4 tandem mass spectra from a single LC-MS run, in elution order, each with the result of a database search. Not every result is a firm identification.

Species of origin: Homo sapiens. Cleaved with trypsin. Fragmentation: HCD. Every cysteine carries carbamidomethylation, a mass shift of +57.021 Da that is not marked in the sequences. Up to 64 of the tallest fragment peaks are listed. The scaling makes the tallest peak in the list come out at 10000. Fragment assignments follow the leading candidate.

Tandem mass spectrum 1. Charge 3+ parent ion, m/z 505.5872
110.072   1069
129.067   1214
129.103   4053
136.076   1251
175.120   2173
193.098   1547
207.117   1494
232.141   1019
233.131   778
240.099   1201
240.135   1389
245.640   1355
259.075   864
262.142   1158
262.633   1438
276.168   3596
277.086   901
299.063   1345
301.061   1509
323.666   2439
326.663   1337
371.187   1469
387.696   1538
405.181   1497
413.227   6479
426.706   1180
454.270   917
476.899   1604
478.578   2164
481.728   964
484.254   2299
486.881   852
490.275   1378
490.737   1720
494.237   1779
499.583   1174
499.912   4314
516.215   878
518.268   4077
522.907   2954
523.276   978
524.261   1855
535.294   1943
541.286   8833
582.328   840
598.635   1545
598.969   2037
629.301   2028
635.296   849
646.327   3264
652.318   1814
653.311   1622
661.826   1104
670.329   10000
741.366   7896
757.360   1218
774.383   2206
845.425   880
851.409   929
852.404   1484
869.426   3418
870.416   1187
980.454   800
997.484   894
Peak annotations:
175.12 y1
276.17 y2
413.23 y3
207.12 y3²⁺
541.29 y4
670.33 y5
741.37 y6
371.19 y6²⁺
869.43 y7
997.48 y8
629.30 y10²⁺
405.18 b3
518.27 b4
646.33 b5
323.67 b5²⁺
774.38 b6
387.70 b6²⁺
845.43 b7
523.28 y4-H2O
524.26 y4-NH3
262.14 y4-H2O²⁺
262.63 y4-NH3²⁺
652.32 y5-H2O
326.66 y5-H2O²⁺
851.41 y7-H2O
852.40 y7-NH3
426.71 y7-NH3²⁺
980.45 y8-NH3
490.74 y8-NH3²⁺
240.14 b2-H2O
454.27 b4-CH4SO
582.33 b5-CH4SO
757.36 b6-NH3
490.28 a4
484.25 prec-CH4SO³⁺
499.58 prec-H2O³⁺
499.91 prec-NH3³⁺
259.08 internal EM(+15.99)-H2O
277.09 internal EM(+15.99)
110.07 H immonium
First choice: KEM(+15.99)IQQAEQHTR, probability 99%
Mass error: +6.0 ppm | Observed mass: 1513.740 Da

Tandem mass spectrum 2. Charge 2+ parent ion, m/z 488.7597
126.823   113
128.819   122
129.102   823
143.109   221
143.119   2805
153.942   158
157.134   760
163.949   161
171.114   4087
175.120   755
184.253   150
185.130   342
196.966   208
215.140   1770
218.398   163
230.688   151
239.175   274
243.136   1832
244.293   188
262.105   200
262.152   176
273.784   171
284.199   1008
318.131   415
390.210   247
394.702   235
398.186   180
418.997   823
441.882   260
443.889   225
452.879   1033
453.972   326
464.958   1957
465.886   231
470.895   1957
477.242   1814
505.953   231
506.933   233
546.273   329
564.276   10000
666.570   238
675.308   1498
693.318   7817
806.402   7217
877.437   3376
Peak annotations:
175.12 y1
262.15 y2
390.21 y3
477.24 y4
564.28 y5
693.32 y6
806.40 y7
877.44 y8
171.11 b2
284.20 b3
675.31 y6-H2O
394.70 y7-H2O²⁺
143.12 a2
157.13 internal AL-CO
185.13 internal AL
215.14 internal LE-CO
243.14 internal LE
First choice: VALESSQSR, probability 99%
Mass error: +6.5 ppm | Observed mass: 975.505 Da

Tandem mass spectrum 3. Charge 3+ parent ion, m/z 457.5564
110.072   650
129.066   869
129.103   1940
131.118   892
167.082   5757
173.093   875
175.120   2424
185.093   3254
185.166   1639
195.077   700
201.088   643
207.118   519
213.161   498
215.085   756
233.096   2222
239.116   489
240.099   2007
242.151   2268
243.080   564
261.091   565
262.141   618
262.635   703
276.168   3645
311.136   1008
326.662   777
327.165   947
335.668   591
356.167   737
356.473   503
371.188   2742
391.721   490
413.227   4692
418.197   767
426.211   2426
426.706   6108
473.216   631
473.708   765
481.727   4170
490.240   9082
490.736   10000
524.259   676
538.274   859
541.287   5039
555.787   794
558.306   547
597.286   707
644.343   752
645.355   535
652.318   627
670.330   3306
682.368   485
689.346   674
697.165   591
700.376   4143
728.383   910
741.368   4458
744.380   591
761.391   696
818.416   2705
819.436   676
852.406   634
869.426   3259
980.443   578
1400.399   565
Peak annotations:
175.12 y1
276.17 y2
413.23 y3
207.12 y3²⁺
541.29 y4
670.33 y5
335.67 y5²⁺
741.37 y6
371.19 y6²⁺
869.43 y7
555.79 y9²⁺
261.09 b2
524.26 y4-NH3
262.14 y4-H2O²⁺
262.64 y4-NH3²⁺
652.32 y5-H2O
326.66 y5-H2O²⁺
852.41 y7-NH3
426.21 y7-H2O²⁺
426.71 y7-NH3²⁺
490.24 y8-H2O²⁺
490.74 y8-NH3²⁺
243.08 b2-H2O
356.17 b3-H2O
233.10 a2
173.09 internal AE-CO
201.09 internal AE
239.12 internal HT
242.15 internal IQ
110.07 H immonium
First choice: EMIQQAEQHTR, probability 99%
Mass error: +4.8 ppm | Observed mass: 1369.647 Da

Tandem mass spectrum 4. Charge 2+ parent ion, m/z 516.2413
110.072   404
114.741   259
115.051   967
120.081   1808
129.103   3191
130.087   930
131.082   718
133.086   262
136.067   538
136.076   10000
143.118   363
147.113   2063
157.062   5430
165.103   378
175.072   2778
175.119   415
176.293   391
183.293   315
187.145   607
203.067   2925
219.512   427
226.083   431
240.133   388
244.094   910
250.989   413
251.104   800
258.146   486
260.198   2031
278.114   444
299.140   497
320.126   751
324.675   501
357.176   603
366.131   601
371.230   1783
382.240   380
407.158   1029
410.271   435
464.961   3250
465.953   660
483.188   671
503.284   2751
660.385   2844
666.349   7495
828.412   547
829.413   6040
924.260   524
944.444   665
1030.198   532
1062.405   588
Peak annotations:
147.11 y1
260.20 y2
503.28 y4
666.35 y5
829.41 y6
944.44 y7
203.07 b2
366.13 b3
129.10 y1-H2O
130.09 y1-NH3
371.23 y3-NH3
175.07 a2
244.09 internal N(+0.98)Q
357.18 internal N(+0.98)QL
407.16 internal YN(+0.98)Q
136.08 Y immonium
First choice: SDYYN(+0.98)QLK, probability 70%; else SDYYNQ(+0.98)LK, probability 25%
Same sequence; the site is what is uncertain.
Observed mass: 1030.468 Da